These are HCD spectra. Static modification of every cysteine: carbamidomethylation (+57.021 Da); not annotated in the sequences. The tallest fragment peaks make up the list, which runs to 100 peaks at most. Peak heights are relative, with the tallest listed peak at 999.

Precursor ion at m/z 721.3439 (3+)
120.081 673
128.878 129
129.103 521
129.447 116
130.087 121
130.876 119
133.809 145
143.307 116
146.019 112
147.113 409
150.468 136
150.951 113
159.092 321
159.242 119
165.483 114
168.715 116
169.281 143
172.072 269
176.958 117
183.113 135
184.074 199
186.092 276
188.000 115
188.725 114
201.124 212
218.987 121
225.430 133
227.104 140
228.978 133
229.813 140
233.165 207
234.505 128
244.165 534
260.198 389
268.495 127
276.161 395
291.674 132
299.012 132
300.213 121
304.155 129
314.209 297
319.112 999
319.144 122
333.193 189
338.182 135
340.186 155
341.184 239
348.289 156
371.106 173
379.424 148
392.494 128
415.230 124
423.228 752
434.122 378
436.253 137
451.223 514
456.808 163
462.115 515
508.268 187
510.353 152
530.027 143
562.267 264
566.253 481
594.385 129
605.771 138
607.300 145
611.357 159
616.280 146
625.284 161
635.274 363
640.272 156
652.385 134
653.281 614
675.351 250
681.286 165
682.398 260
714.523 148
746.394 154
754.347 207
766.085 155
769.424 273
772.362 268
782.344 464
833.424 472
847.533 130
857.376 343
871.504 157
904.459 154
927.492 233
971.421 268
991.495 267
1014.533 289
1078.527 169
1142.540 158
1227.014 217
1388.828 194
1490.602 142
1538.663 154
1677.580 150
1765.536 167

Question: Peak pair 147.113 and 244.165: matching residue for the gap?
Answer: Gap of 97.052 observed, consistent with residue mass 97.053 for proline (P).

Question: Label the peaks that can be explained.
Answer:
147.113  y(1) +K
244.165  y(2) +P
415.230  y(4) +GN
562.267  y(5) +M[+15.9949]
675.351  y(6) +I
338.182  y(6)^2
746.394  y(7) +A
833.424  y(8) +S
904.459  y(9) +A
991.495  y(10) +S
1078.527  y(11) +S
971.421  b(8)
129.103  y(1)-H2O
130.087  y(1)-NH3
341.184  y(3)-NH3
611.357  y(6)-CH4SO
769.424  y(8)-CH4SO
927.492  y(10)-CH4SO
120.081  Imm-F

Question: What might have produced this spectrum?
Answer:
1) RFFDSFGNLSSASAIM[+15.9949]GNPK, strong, 90%

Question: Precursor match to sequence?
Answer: Referenced to the computed m/z of 721.3494, the error is -7.6 ppm.

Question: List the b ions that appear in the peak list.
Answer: b8.

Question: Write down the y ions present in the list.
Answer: y1, y2, y4, y5, y6, y7, y8, y9, y10 and y11.

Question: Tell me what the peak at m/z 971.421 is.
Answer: The peak at m/z 971.421 is b(8): the first 8 residues (RFFDSFGN), charge 1+.